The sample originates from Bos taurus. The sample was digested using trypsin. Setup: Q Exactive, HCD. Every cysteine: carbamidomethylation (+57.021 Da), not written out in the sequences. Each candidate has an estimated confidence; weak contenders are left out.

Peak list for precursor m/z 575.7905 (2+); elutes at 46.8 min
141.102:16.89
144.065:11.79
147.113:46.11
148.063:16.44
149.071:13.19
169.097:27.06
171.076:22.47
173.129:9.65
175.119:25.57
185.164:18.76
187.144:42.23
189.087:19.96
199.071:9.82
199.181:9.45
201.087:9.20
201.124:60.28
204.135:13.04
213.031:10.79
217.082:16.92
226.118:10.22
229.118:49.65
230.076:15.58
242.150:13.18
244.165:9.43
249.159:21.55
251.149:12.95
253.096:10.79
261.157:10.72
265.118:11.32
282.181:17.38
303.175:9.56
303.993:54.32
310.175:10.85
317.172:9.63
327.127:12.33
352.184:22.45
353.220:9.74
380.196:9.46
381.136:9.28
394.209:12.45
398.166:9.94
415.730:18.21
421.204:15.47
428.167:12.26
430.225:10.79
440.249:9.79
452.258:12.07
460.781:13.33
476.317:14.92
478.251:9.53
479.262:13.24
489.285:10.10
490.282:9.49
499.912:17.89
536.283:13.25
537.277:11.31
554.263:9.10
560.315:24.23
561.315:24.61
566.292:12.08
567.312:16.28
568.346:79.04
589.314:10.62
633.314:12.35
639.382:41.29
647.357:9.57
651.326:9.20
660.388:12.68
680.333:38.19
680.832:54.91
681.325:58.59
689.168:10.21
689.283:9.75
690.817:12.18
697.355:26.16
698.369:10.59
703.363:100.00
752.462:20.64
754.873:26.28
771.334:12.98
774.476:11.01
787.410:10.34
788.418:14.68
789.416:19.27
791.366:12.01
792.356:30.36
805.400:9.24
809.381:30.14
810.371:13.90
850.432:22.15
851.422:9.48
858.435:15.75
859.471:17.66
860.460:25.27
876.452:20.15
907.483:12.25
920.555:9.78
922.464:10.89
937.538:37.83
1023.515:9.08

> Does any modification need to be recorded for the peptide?
No, nothing to report.

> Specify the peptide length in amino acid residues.
The peptide has 10 residues.

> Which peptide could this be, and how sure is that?
1) DLIQGAENYK: 0.98

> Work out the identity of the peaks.
147.113: y1
201.124: a2
229.118: b2
310.175: y2
452.258: b4-H2O
681.325: y6
791.366: y7-H2O
792.356: y7-NH3
809.381: y7
922.464: y8

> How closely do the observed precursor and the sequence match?
Calc. m/z 575.7906, error -0.1 ppm.

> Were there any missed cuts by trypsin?
There are none.

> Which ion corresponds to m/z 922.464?
That peak, m/z 922.464, is y8: the last 8 residues (IQGAENYK), charge 1+.

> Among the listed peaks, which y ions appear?
y1, y2, y6, y7 and y8.